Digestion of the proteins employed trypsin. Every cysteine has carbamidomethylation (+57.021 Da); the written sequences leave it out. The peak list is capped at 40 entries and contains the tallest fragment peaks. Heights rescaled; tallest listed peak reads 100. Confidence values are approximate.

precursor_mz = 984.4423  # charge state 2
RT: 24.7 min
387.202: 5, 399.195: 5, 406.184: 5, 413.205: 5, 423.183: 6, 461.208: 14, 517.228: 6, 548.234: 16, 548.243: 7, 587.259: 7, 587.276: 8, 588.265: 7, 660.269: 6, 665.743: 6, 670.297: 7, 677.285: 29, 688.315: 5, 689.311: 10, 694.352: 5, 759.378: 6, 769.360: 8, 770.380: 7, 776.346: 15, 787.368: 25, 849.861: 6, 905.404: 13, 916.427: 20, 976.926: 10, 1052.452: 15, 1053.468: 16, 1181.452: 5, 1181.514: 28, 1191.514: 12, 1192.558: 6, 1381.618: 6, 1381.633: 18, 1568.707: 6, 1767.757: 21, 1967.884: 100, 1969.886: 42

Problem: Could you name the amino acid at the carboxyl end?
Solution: It is arginine (R).

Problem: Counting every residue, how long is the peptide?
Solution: Residue count: 19.

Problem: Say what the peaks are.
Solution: y5 (461.208); y6 +S (548.243); y7 +E (677.285); y8 +V (776.346); y9 +E (905.404); y10 +F (1052.452); y11 +E (1181.514); y13 +TV (1381.618); y17 (1767.757); b6 (587.259); b7 +T (688.315); b8 +V (787.368); b9 +E (916.427); b11 +FE (1192.558); y7-NH3 (660.269); b7-H2O (670.297); b8-H2O (769.360); precursor (1967.884)

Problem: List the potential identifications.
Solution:
1. SLAEGETVEFEVESGGDGR, 99%

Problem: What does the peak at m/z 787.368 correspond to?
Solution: At m/z 787.368: b8, corresponding to the first 8 residues (SLAEGETV), charge 1+.

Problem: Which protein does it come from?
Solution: Glycine-rich protein 2 (GRP-2, P27484, Nicotiana sylvestris), residues 48 to 66; it is shared, with other genes numbering 2.